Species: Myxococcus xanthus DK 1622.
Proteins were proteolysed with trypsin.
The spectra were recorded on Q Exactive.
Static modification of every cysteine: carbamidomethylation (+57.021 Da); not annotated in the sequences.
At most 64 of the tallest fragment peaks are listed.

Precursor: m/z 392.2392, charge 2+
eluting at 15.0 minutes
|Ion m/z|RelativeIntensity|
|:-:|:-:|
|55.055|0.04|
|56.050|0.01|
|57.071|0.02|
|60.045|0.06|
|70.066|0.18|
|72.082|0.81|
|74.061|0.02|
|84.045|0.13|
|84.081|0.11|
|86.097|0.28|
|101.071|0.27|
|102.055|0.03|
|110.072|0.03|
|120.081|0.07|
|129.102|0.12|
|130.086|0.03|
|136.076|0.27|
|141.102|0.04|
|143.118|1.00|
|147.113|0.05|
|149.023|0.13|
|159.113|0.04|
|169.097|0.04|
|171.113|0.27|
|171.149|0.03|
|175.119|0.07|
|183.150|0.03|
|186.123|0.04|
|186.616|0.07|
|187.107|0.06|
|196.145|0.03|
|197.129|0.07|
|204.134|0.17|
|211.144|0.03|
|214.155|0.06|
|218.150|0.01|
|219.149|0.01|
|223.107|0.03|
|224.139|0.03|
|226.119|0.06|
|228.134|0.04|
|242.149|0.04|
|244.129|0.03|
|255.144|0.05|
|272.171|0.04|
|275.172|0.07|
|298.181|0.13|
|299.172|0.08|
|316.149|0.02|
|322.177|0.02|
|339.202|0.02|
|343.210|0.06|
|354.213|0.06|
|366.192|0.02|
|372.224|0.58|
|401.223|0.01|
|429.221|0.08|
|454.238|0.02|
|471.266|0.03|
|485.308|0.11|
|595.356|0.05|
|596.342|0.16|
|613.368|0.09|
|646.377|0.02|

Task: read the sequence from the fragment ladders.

For precursor m/z 392.2392 and charge 2+: neutral mass 782.464 Da.

Starting from water plus a proton (19.018), the y series reads from the C-terminus:
y1 147.113: +128.095 = K
y2 204.134: +57.021 = G
y3 275.172: +71.038 = A
y4 372.224: +97.052 = P
y5 485.308: +113.084 = L/I
y6 613.368: +128.060 = Q
MH+ exceeds the last y ion by 170.10, corresponding to possibly A + V, or G + L/I

In the b series, reading runs from the N-terminus and begins at a proton (1.007):
b2 171.113: +170.106 = possibly A + V, or G + L/I
b3 299.172: +128.059 = Q

These steps get as far as (170.106 Da)QLPAGK, leaving the gaps open. I and L are not distinguished.

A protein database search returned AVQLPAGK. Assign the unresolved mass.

The gap of 170.106 is AV, calculated 170.106.
Total: 782.465 Da calculated, 782.464 Da from the precursor.

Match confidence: 99%
Fragment matches:
mz,ion
70.066,P immonium
72.082,V immonium
84.045,Q-NH3 immonium
84.081,K-NH3 immonium
86.097,L/I immonium
101.071,Q immonium
129.102,y1-H2O
130.086,y1-NH3
141.102,int. PA-CO
143.118,a2
147.113,y1
169.097,int. PA
171.113,b2
183.150,int. LP-CO
186.123,y2-H2O
186.616,y4^2+
187.107,y2-NH3
204.134,y2
211.144,int. LP
214.155,int. QL-CO
226.119,int. PAG
228.134,int. VQ
242.149,int. QL
275.172,y3
299.172,b3
339.202,int. QLP
354.213,y4-H2O
372.224,y4
485.308,y5
596.342,y6-NH3
613.368,y6